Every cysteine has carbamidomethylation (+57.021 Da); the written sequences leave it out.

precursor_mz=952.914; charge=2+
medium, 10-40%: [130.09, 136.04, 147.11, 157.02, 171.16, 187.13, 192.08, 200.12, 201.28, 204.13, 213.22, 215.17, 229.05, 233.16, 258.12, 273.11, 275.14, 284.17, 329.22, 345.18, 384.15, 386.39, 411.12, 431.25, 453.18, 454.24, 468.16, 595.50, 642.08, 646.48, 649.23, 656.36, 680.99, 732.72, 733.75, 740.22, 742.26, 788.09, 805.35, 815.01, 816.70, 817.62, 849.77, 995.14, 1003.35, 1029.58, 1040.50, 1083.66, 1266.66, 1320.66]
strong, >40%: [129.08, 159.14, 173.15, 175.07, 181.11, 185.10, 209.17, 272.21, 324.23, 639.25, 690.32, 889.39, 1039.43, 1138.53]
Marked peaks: {"157.02": "y1-H2O", "159.14": "W immonium", "175.07": "y1", "181.11": "a2", "192.08": "b2-NH3", "209.17": "b2", "324.23": "b3", "453.18": "b4", "639.25": "b5", "690.32": "y5", "805.35": "y6", "1039.43": "y8", "1040.50": "y8 iso1", "1138.53": "y9", "1266.66": "y10"}
Candidate: AHDEWQVSFDEWAER (almost certain, 99%)
Elemental formula: C85H113N23O28
Bonds covered: 9 of 14
Organism: Mycolicibacterium smegmatis
Stretches of unproven order: A1-H2, S8-F9, E11-E14

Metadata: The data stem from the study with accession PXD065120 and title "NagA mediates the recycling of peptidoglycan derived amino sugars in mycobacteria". Sample source (organism): Mycolicibacterium smegmatis. Proteins were digested with trypsin. Spectra were acquired on Orbitrap Fusion. Fragment masses are of low resolution, good to about 0.5 m/z.